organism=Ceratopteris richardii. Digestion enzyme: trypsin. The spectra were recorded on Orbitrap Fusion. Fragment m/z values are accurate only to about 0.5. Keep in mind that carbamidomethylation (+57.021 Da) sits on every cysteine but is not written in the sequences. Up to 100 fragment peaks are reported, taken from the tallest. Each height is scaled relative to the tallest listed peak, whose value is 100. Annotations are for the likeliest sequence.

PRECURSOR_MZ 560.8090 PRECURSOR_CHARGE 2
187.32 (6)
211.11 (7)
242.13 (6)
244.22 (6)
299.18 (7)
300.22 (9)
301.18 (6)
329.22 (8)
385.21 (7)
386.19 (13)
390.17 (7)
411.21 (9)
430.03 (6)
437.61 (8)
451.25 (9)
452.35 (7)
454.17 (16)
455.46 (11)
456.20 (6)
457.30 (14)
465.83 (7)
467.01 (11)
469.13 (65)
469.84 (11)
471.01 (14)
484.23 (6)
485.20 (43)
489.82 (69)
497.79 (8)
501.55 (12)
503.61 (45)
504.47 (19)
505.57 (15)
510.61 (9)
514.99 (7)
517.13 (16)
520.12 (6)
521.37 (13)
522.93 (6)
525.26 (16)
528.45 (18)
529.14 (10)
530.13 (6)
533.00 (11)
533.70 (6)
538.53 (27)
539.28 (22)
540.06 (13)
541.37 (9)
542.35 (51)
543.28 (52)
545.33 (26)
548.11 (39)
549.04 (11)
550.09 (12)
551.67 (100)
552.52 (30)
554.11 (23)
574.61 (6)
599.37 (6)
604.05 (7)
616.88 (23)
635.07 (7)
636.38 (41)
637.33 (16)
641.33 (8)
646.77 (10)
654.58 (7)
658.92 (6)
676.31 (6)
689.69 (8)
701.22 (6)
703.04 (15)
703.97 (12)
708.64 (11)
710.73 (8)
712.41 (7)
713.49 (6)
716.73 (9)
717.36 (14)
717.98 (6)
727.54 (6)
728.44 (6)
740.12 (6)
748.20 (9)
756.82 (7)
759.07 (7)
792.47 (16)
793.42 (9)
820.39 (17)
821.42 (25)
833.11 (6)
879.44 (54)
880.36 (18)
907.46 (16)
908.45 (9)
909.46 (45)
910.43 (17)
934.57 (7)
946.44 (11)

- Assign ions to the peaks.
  [(451.25, "y3"), (636.38, "y5"), (792.47, "y7"), (879.44, "y8"), (489.82, "y9++"), (525.26, "y10++"), (242.13, "b3"), (329.22, "b4"), (386.19, "b5"), (485.20, "b6"), (946.44, "b10"), (551.67, "parent-H2O++"), (637.33, "y5 isotope"), (793.42, "y7 isotope"), (880.36, "y8 isotope")]

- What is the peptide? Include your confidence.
  AAVSGVANYLR (99%)

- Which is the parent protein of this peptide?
  Phosphoglycerate mutase (KP509_33G030600, A0A8T2QPC8), residues 194 to 204.

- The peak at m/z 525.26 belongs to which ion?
  That peak, m/z 525.26, is y10++: the last 10 residues (AVSGVANYLR), charge 2+.

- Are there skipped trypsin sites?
  No.

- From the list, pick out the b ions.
  b3, b4, b5, b6 and b10.